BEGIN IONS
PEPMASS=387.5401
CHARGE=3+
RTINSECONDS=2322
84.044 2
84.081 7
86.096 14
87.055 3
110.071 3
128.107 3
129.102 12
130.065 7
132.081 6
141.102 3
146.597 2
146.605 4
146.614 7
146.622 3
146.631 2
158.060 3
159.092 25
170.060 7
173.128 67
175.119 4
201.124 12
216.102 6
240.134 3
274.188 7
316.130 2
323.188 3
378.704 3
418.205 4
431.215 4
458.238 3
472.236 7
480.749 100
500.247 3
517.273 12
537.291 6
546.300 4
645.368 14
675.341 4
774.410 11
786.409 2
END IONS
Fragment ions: 274.188 (y2), 517.273 (y4), 645.368 (y5), 323.188 (y5(2+)), 774.410 (y6), 480.749 (y7(2+)), 537.291 (y8(2+)), 201.124 (b2), 500.247 (y4-NH3), 378.704 (y6-H2O(2+)), 472.236 (y7-NH3(2+)), 173.128 (a2), 316.130 (int(WE)), 84.044 (E-H2O immonium), 84.081 (K-NH3 immonium), 86.096 (L/I immonium), 159.092 (W immonium)
Putative peptide: SLWEKQDRV
Match probability: 0.99
Modified residues: none | Elemental formula: C51H81N15O16 | Error: -0.1 ppm | Matched intensity: 75% | Cleavages seen: 6 of 8 | Taxon: Homo sapiens | Precursor neutral mass: 1159.598 Da | Order not shown by the fragments: Q6-D7, R8-V9

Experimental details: Sample: Homo sapiens. Sample conditions: run type: fraction series; strain: SK-N-MC expressing HLA-A*02:01; material: cells; health: Ewing sarcoma; treatment: interferon gamma; dose: 100 IU/mL; time: 24 h; extract: HLA class I peptides (bb7.2 immunoprecipitation); fraction: 7. The samples were not digested with a protease. The spectra come from Orbitrap Fusion, and fragmentation was by HCD.